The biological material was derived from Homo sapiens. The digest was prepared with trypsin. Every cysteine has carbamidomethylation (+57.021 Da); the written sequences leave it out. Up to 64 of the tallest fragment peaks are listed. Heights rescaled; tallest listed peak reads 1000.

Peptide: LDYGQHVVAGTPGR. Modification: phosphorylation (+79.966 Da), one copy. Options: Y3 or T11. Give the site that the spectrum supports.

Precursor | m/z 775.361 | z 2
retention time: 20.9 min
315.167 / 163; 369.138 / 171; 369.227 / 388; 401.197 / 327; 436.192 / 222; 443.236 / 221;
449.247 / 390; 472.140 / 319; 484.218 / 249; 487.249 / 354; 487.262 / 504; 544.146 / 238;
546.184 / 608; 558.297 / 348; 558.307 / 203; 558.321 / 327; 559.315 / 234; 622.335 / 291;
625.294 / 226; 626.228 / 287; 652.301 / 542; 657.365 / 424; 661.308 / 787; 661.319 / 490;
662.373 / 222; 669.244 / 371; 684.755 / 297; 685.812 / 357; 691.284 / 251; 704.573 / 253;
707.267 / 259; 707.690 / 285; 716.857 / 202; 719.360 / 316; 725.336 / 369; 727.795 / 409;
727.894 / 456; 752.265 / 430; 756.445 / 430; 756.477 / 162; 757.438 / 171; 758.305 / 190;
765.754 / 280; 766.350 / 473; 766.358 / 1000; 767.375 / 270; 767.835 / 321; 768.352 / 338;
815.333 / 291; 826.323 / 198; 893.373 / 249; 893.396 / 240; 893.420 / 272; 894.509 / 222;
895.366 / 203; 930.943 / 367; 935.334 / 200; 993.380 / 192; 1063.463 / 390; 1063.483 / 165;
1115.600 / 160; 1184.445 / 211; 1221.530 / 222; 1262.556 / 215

When tested against y5 at 487.262, y7 at 657.365 and y8 at 756.445, the placement at Y3 holds and the placement at T11 does not. The site is Y3: LDY[+79.9663]GQHVVAGTPGR.

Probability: 0.99
Fragment ions: 472.140 = b3; 487.262 = y5; 544.146 = int. DY[+79.9663]GQ; 558.297 = y6; 652.301 = y12-H2O²⁺; 657.365 = y7; 661.308 = y12²⁺; 756.445 = y8; 766.358 = precursor-H2O²⁺; 893.373 = b7; 1063.463 = b9; 1221.530 = b11